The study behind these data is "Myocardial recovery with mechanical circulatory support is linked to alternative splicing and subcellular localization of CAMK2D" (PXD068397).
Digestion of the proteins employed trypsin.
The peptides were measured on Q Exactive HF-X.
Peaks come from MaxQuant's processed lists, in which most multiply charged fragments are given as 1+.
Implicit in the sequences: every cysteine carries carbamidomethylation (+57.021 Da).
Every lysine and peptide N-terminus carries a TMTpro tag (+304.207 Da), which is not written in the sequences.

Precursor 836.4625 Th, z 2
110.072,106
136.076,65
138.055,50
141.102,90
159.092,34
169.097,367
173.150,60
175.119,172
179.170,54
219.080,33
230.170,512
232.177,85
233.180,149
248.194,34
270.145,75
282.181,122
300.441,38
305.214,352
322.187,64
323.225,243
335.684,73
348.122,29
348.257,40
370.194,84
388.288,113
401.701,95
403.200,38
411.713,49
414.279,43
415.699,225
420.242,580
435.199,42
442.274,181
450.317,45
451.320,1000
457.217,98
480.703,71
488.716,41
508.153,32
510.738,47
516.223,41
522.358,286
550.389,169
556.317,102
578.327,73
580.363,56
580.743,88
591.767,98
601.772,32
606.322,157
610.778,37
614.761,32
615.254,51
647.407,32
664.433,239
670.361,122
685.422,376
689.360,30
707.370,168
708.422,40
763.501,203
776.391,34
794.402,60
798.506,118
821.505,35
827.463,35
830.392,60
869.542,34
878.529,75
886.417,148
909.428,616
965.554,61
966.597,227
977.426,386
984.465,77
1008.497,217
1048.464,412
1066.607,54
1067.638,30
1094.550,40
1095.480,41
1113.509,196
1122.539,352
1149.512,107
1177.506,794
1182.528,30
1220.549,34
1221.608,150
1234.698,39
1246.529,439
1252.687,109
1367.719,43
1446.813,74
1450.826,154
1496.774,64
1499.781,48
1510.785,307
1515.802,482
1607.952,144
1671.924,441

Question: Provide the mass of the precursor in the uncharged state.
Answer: It is 1670.910 Da, since (m/z − 1.00728) × 2 gives that value.

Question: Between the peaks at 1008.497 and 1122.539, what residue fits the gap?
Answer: Measured gap 114.042 versus residue mass 114.043: a match to asparagine (N).

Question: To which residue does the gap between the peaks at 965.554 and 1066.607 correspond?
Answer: The observed gap, 101.053, agrees with the residue mass of threonine (T), 101.048.

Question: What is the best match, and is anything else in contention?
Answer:
* DWTSDVNVK (prob. 99%)

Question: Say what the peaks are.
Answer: 159.09 -> immonium W; 305.21 -> intact tag; 420.24 -> b1; 451.32 -> y1; 550.39 -> y2; 578.33 -> a2; 606.32 -> b2; 647.41 -> y3-NH3; 664.43 -> y3; 689.36 -> b3-H2O; 707.37 -> b3; 763.50 -> y4; 776.39 -> b4-H2O; 794.40 -> b4; 827.46 -> parent-H2O++; 878.53 -> y5; 909.43 -> b5; 965.55 -> y6; 1008.50 -> b6; 1066.61 -> y7; 1094.55 -> a7; 1122.54 -> b7; 1221.61 -> b8; 1252.69 -> y8; 1671.92 -> parent

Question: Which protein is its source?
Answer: 182 kDa tankyrase-1-binding protein (TNKS1BP1, Q9C0C2), residues 1226 to 1234.

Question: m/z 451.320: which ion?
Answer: m/z 451.320: y1, the last residue (K), charge 1+.

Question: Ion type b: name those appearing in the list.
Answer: b1, b2, b3, b4, b5, b6, b7 and b8.

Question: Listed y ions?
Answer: y1, y2, y3, y4, y5, y6, y7 and y8.